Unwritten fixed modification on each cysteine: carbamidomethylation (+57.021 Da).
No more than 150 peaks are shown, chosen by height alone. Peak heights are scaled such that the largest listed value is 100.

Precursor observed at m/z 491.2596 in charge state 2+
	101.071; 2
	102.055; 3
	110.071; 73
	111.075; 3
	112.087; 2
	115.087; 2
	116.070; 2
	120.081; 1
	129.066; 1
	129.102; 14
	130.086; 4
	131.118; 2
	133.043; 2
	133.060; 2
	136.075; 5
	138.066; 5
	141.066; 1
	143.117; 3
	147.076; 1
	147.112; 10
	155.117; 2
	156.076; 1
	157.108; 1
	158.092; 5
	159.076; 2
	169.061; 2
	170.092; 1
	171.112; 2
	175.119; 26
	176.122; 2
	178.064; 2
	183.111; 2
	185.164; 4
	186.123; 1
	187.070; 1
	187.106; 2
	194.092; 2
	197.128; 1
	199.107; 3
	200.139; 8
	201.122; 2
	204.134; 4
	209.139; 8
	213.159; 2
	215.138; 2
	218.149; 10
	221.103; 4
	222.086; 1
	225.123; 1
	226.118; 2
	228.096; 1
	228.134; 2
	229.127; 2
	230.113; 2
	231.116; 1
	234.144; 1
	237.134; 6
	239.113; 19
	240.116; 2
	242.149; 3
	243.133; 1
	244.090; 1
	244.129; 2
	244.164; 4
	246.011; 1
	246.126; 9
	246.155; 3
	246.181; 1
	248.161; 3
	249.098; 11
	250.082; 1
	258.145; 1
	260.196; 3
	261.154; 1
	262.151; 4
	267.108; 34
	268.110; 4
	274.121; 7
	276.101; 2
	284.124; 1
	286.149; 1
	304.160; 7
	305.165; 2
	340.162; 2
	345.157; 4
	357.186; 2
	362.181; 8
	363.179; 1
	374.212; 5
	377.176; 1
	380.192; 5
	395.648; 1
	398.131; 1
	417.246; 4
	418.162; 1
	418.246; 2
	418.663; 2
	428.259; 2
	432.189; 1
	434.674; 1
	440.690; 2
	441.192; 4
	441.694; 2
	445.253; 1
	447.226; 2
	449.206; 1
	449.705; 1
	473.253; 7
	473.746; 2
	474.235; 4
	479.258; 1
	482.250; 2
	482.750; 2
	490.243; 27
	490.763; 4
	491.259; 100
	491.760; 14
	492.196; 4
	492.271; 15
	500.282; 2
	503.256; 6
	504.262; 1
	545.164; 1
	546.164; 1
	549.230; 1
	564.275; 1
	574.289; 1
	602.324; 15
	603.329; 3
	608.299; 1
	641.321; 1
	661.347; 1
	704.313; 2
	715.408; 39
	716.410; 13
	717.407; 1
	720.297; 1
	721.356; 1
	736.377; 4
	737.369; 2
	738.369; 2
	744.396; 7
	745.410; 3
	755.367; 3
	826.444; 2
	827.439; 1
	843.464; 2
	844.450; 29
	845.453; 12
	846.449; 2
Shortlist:
  HEIVEQAR | 99%
PTMs: none | Theoretical neutral mass: 980.5039 Da | Mass error: +0.7 ppm | Share of listed intensity explained: 59% | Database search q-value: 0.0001 | Neutral mass: 980.505 Da | Residues whose order the peaks leave open: none
Assignments: y1 = 175.12, y2 = 246.16, y3 = 374.21, y4 = 503.26, y5 = 602.32, y6 = 715.41, y7 = 844.45, b2 = 267.11, b3 = 380.19, b4 = 479.26, b5 = 608.30, y1-H2O = 157.11, y1-NH3 = 158.09, y2-NH3 = 229.13, y3-NH3 = 357.19, y7-H2O = 826.44, b2-H2O = 249.10, b3-H2O = 362.18, a2 = 239.11, parent-H2O++ = 482.25, parent++ = 491.26, int IV-CO = 185.16, int IV = 213.16, int EI-CO = 215.14, int EI-H2O = 225.12, int EI = 243.13, Q immonium = 101.07, E immonium = 102.06, H immonium = 110.07, R-NH3 immonium = 112.09, H immonium 13C = 111.08, y1 13C = 176.12, a2 13C = 240.12, b2 13C = 268.11, parent-H2O++ 13C = 482.75, parent++ 13C = 491.76, y4 13C = 504.26, y5 13C = 603.33, y6 13C = 716.41, y6 13C2 = 717.41, y7 13C = 845.45, y7 13C2 = 846.45

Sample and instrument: Organism of origin: Arabidopsis thaliana. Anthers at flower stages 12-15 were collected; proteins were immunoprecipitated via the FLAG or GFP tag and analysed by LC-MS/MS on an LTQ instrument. Sample conditions: material: anthers; time: flower stage 12-15; genotype: QQS overexpression (35S:QQS-Flag); extract: anti-FLAG immunoprecipitation. The proteins were cleaved with trypsin. Fragmentation by HCD; spectra measured on LTQ.